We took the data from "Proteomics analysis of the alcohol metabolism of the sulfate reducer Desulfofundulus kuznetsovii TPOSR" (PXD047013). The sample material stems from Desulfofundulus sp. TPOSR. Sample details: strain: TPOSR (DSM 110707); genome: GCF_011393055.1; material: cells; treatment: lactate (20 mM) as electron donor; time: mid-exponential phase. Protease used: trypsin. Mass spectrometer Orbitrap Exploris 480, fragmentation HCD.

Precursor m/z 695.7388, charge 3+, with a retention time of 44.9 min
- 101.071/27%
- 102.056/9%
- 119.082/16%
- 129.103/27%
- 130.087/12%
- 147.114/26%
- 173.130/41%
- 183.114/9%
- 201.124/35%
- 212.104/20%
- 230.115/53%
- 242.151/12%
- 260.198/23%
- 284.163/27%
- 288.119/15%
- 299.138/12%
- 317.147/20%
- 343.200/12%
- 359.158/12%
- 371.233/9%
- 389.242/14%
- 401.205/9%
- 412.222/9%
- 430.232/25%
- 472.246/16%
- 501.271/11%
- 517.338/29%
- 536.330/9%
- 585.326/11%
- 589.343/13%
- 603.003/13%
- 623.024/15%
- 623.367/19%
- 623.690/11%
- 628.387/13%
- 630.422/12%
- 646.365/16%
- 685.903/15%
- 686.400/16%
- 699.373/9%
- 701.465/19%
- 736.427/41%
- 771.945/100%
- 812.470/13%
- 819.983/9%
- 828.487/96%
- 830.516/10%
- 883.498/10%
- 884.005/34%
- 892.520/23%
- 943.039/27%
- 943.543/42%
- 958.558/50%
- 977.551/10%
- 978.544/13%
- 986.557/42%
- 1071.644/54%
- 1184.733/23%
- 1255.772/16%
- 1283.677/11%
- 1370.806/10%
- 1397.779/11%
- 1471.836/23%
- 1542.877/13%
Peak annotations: 147.114: y(1)+ | 260.198: y(2)+ | 389.242: y(3)+ | 517.338: y(4)+ | 630.422: y(5)+ | 701.465: y(6)+ | 958.558: y(8)+ | 1071.644: y(9)+ | 536.330: y(9)++ | 1184.733: y(10)+ | 1255.772: y(11)+ | 628.387: y(11)++ | 1370.806: y(12)+ | 685.903: y(12)++ | 1471.836: y(13)+ | 736.427: y(13)++ | 1542.877: y(14)+ | 771.945: y(14)++ | 828.487: y(15)++ | 892.520: y(16)++ | 943.039: y(17)++ | 986.557: y(18)++ | 201.124: b(2)+ | 430.232: b(4)+ | 129.103: y(1)-H2O+ | 130.087: y(1)-NH3+ | 371.233: y(3)-H2O+ | 819.983: y(15)-NH3++ | 884.005: y(16)-NH3++ | 977.551: y(18)-H2O++ | 183.114: b(2)-H2O+ | 284.163: b(3)-H2O+ | 412.222: b(4)-H2O+ | 173.130: a(2)+ | 212.104: internal TQ-H2O | 230.115: internal TQ | 242.151: internal QL | 288.119: internal ATD | 299.138: internal STQ-H2O | 317.147: internal STQ | 343.200: internal TQL | 359.158: internal ATDA | 401.205: internal LATD | 101.071: imm Q | 102.056: imm E | 686.400: y(12)++ 13C | 943.543: y(17)++ 13C
Candidate: ISTQLATDALLEQAIKEIK
Assignment confidence: 0.90
Modified residues: none
Error: +10.4 ppm
Backbone bonds with an ion: 17 of 18
Protein: Chromosomal replication initiator protein DnaA (dnaA, A0A1M6D235)
Location: 421-439
Neutral mass: 2084.195 Da